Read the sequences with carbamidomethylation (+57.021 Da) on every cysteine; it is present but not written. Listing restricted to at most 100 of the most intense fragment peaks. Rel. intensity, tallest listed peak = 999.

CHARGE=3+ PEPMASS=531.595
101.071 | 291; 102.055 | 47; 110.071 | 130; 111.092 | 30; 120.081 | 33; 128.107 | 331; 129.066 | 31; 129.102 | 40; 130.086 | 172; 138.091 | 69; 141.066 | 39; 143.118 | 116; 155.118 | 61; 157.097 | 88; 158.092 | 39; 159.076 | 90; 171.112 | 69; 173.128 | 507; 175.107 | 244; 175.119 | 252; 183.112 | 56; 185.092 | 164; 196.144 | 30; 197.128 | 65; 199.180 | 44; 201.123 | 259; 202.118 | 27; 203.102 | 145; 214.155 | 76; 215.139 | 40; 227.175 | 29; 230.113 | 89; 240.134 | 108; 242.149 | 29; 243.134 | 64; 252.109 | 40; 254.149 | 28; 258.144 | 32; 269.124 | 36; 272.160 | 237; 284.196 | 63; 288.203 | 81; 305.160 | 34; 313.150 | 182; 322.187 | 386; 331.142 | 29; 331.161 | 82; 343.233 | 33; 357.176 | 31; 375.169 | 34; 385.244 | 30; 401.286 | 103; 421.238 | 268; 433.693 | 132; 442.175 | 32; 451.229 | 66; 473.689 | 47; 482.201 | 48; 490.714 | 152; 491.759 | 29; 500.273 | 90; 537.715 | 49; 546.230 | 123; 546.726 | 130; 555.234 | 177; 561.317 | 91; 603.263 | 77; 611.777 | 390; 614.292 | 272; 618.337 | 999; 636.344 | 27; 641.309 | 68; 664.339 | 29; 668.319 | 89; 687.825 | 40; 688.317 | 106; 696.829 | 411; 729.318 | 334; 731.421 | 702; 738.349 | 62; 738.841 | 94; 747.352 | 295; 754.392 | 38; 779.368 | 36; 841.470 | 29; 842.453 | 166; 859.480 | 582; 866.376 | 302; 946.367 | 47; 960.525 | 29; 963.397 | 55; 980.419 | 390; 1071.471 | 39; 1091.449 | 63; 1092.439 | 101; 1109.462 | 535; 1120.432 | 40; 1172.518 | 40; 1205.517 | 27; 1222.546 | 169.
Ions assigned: 102.055 = imm. E, 110.071 = imm. H, 120.081 = imm. F, 141.066 = internal TG-H2O, 143.118 = internal GL-CO, 158.092 = y1-NH3, 159.076 = internal TG, 171.112 = internal GL, 173.128 = a2, 175.119 = y1, 183.112 = b2-H2O, 199.180 = internal LI-CO, 201.123 = b2, 215.139 = internal IE-CO, 227.175 = internal LI, 240.134 = b3-H2O, 243.134 = internal IE, 252.109 = internal NH, 254.149 = internal TGL-H2O, 258.144 = b3, 272.160 = internal TGL, 284.196 = internal GLI, 305.160 = y2-NH3, 322.187 = y2, 357.176 = internal IEN, 385.244 = internal TGLI, 433.693 = y6²⁺, 451.229 = y3, 482.201 = y7-NH3²⁺, 490.714 = y7²⁺, 546.230 = y8-H2O²⁺, 546.726 = y8-NH3²⁺, 555.234 = y8²⁺, 603.263 = y9-NH3²⁺, 611.777 = y9²⁺, 614.292 = y4, 668.319 = y10²⁺, 687.825 = y11-H2O²⁺, 688.317 = y11-NH3²⁺, 696.829 = y11²⁺, 729.318 = y5, 738.349 = y12-H2O²⁺, 738.841 = y12-NH3²⁺, 747.352 = y12²⁺, 866.376 = y6, 963.397 = y7-NH3, 980.419 = y7, 1091.449 = y8-H2O, 1092.439 = y8-NH3, 1109.462 = y8, 1205.517 = y9-NH3, 1222.546 = y9
Interpretation: VTGLIENHDYEFR - high
Mods: none | Elemental formula: C71H105N19O23 | Monoisotopic mass: 1591.7631 Da | Intensity explained: 55% | Cleavages seen: 12 of 12 | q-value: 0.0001 | Protein's organism: Homo sapiens | Observed mass: 1591.763 Da | Residues whose order the peaks leave open: none
Probable co-eluting peptide: TTQIGCLLR/2 at m/z 531.29, with 203.102 = b2, 288.203 = y2, 331.161 = b3, 401.286 = y3, 561.317 = y4, 618.337 = y5, 731.421 = y6, 859.480 = y7, 960.525 = y8

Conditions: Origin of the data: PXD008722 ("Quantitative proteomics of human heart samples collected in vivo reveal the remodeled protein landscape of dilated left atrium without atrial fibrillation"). Source organism: Homo sapiens. Sample details: material: right atrium biopsy; clinical group: mitral valve regurgitation; fraction: 9. Digest: trypsin. Tandem mass spectra were obtained on Q Exactive by means of HCD fragmentation.